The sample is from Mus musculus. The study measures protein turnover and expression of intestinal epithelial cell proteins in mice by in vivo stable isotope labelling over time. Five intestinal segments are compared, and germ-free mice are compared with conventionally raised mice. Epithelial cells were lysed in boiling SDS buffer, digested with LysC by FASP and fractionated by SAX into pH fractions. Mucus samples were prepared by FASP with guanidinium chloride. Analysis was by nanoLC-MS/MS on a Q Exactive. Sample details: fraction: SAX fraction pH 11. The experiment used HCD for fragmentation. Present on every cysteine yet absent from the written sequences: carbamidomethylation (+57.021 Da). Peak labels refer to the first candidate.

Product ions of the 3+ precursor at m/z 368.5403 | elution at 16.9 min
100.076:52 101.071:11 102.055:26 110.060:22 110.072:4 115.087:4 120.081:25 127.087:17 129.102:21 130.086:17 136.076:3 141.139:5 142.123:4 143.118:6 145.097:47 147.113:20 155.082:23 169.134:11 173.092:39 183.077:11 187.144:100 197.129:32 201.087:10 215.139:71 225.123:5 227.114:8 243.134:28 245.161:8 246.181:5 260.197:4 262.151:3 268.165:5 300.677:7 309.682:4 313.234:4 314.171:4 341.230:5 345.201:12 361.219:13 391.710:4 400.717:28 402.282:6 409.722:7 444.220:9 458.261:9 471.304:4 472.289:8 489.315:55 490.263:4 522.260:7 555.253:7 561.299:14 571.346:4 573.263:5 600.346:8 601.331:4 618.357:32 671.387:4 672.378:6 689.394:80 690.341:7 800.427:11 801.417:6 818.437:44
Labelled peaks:
y1 147.113
y2 246.181
y3 402.282
y4 489.315
y4 2+ 245.161
y5 618.357
y5 2+ 309.682
y6 689.394
y6 2+ 345.201
y7 818.437
y7 2+ 409.722
b2 173.092
y1-H2O 129.102
y1-NH3 130.086
y4-H2O 471.304
y4-NH3 472.289
y5-H2O 600.346
y5-NH3 601.331
y5-H2O 2+ 300.677
y6-H2O 671.387
y7-H2O 800.427
y7-NH3 801.417
y7-H2O 2+ 400.717
b2-H2O 155.082
b3-H2O 268.165
a2 145.097
int EA-H2O 183.077
int TL-CO 187.144
int TL-H2O 197.129
int EA 201.087
int TL 215.139
int LE-H2O 225.123
int LE 243.134
int LEA 314.171
int AESR 444.220
imm. E 102.055
Leading candidate: ATLEAESRVK
How sure: confident, 99%
PTMs: none
Precursor error: +0.8 ppm
Intensity explained: 75%
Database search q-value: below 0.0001
Protein's organism: Mus musculus
Order taken from the database: A1-T2